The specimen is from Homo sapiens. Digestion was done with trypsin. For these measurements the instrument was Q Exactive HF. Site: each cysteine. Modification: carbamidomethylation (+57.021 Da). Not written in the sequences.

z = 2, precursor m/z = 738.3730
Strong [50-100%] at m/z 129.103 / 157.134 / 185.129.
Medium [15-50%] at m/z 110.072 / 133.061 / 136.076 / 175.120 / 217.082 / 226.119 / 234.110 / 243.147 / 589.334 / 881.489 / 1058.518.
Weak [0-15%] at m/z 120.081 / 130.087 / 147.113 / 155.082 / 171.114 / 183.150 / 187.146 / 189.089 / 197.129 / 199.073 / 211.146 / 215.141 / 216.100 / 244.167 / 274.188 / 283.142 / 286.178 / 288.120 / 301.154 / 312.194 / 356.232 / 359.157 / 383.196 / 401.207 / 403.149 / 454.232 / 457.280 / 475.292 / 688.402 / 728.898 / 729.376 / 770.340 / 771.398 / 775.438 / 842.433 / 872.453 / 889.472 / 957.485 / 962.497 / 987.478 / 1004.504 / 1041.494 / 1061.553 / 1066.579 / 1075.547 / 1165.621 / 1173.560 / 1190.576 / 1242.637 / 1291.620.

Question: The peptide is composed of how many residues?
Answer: 14 amino acid residues.

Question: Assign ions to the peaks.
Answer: 133.061 y1, 234.110 y2, 475.292 y4, 589.334 y5, 688.402 y6, 775.438 y7, 889.472 y8, 1004.504 y9, 1075.547 y10, 1190.576 y11, 1291.620 y12, 185.129 b2, 286.178 b3, 401.207 b4, 1242.637 b12, 216.100 y2-H2O, 217.082 y2-NH3, 457.280 y4-H2O, 872.453 y8-NH3, 987.478 y9-NH3, 1058.518 y10-NH3, 1173.560 y11-NH3, 383.196 b4-H2O, 454.232 b5-H2O, 770.340 b8-H2O, 157.134 a2, 729.376 precursor-H2O 2+, 187.146 internal-LT-CO, 197.129 internal-LT-H2O, 215.141 internal-LT, 243.147 internal-NK, 283.142 internal-NSV-H2O, 288.120 internal-TDA, 301.154 internal-NSV, 356.232 internal-NKL, 403.149 internal-TDAD

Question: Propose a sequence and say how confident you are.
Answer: ALTDADNSVNKLTN [99%]

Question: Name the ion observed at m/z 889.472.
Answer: The identity of the m/z 889.472 peak is y8: the last 8 residues (NSVNKLTN), charge 1+.